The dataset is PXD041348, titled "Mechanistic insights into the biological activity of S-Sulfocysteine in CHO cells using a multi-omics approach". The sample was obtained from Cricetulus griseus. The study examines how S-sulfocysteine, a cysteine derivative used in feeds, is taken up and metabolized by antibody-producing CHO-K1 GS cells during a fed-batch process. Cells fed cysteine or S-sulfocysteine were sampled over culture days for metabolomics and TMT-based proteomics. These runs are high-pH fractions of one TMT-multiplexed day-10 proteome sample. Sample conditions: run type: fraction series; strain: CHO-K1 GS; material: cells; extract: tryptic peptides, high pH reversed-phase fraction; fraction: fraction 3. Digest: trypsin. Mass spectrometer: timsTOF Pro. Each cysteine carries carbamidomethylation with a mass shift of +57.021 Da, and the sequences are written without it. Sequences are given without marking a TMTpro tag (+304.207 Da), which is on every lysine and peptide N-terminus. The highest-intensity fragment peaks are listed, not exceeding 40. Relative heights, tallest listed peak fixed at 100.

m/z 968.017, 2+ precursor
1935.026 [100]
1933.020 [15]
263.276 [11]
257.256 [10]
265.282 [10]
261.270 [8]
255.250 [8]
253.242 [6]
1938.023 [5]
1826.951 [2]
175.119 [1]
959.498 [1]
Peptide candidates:
1. AMGTNDTVIGGTLPQR (0.60)
Neutral mass: 1934.019 Da
Peak identities: y1 175.12 | p-NH3++ 959.50 | p 1935.03